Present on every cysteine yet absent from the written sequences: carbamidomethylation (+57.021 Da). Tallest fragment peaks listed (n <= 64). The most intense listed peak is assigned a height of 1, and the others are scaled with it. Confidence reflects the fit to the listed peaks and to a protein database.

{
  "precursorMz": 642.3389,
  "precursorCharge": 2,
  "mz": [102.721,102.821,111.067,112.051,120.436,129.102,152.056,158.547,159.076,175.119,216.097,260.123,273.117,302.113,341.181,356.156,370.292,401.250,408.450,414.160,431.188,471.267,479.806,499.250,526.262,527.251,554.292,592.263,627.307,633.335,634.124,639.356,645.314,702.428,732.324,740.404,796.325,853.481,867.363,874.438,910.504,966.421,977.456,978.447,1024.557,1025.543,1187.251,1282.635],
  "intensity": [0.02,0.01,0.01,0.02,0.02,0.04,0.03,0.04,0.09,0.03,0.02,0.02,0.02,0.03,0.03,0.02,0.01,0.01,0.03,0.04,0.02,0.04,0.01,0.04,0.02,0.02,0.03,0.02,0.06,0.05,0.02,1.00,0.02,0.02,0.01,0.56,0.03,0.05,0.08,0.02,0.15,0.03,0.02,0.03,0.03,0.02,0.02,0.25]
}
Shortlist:
1) SATNGLTPAPQAR (confidence 99%)
PTMs: none; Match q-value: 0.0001; Species: Escherichia coli; Observed mass: 1282.663 Da; Residues whose order the peaks leave open: S1-A2, P8-A9, P10-A12
Interpreted peaks:
b2+	159.076
y1+	175.119
internal TN	216.097
b3+	260.123
internal TNG	273.117
b4-H2O+	356.156
b5-NH3+	414.160
b5+	431.188
y4+	471.267
b6-H2O+	526.262
b7-H2O+	627.307
precursor-H2O++	633.335
y6+	639.356
b7+	645.314
y7+	740.404
y8+	853.481
y9+	910.504
y10+	1024.557

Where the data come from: The sample was obtained from Escherichia coli. The protease here was trypsin. Acquisition was done on Q Exactive Plus. Where isotope peaks gave a fragment's charge, it was converted to its singly charged m/z.